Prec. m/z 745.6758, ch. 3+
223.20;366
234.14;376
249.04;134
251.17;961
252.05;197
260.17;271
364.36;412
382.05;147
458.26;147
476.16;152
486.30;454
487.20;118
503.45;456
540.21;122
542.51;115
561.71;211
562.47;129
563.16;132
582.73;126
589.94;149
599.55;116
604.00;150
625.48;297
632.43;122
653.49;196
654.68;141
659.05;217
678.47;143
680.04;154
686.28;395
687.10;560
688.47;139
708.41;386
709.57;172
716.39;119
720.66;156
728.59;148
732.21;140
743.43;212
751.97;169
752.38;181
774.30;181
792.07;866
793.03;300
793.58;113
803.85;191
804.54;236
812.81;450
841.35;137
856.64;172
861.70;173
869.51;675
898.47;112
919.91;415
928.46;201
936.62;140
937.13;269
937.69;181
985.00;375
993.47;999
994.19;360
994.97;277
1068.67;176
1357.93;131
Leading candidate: IHLSSDPDIRDENIDHETE
Confidence in the match: likely, 70%
Fragment matches: y2 = 249.04; y11²⁺ = 686.28; y13²⁺ = 792.07; y16²⁺ = 936.62; y18³⁺ = 708.41; b2 = 251.17; b3 = 364.36; b6 = 653.49; b14²⁺ = 803.85; b17²⁺ = 994.19; a2 = 223.20; b11²⁺ or a6 = 625.48; y6 or y12²⁺ = 743.43

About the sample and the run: Sample organism: Arabidopsis thaliana. Recorded for this sample: genotype: DCS4 overexpression (Flag tag); treatment: immunoprecipitation bait DCS4 (Flag tag). The protein sample was treated with trypsin for digestion. Acquisition details: instrument Orbitrap Fusion, fragmentation HCD. Fragment tolerance: 0.5 m/z.